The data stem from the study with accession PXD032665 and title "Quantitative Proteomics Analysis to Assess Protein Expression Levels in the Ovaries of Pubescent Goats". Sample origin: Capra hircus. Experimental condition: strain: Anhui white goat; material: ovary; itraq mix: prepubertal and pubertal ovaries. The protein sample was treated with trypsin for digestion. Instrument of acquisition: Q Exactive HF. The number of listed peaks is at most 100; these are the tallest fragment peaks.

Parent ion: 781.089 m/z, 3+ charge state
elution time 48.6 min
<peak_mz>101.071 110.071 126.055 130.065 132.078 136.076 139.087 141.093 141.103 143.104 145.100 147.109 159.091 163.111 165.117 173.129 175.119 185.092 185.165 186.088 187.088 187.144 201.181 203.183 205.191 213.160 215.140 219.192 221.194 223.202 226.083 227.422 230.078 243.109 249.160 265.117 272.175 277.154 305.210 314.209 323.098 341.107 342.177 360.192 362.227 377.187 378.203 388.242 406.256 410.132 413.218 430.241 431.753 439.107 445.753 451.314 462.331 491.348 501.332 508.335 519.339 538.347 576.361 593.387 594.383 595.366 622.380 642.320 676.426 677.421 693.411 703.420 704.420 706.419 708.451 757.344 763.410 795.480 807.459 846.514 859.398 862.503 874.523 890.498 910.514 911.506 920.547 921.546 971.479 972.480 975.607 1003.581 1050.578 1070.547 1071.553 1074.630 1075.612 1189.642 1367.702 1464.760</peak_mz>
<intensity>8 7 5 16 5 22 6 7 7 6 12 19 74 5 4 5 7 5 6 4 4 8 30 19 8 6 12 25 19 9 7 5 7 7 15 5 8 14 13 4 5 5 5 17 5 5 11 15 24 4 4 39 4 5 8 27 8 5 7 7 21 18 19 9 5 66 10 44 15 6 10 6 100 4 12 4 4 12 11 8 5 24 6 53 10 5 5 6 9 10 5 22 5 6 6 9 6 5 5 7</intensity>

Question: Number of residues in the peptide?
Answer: The peptide has 16 residues.

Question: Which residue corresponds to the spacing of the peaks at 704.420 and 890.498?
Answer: Subtraction gives 186.078, which matches the residue mass of tryptophan (W) (186.079).

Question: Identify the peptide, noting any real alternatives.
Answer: [iTRAQ8plex]-TLGQWIADNQDSLGSK[iTRAQ8plex] - high, 99%

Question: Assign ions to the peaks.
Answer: {"451.314": "y1 +K[iTRAQ8plex]", "538.347": "y2 +S", "595.366": "y3 +G", "708.451": "y4 +L", "795.480": "y5 +S", "910.514": "y6 +D", "406.256": "b1 +[iTRAQ8plex]-T", "519.339": "b2 +L", "576.361": "b3 +G", "704.420": "b4 +Q", "890.498": "b5 +W", "1003.581": "b6 +I", "1189.642": "b8 +AD", "501.332": "b2-H2O", "491.348": "a2", "676.426": "a4", "862.503": "a5", "101.071": "imm(Q)", "159.091": "imm(W)", "305.210": "whole tag"}

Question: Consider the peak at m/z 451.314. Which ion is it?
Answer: m/z: 451.314 | Ion: y1 | Description: the last residue (K), charge 1+

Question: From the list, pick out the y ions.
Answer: y1, y2, y3, y4, y5 and y6.

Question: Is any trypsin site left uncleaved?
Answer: No site was missed.

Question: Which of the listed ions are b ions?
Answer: b1, b2, b3, b4, b5, b6 and b8.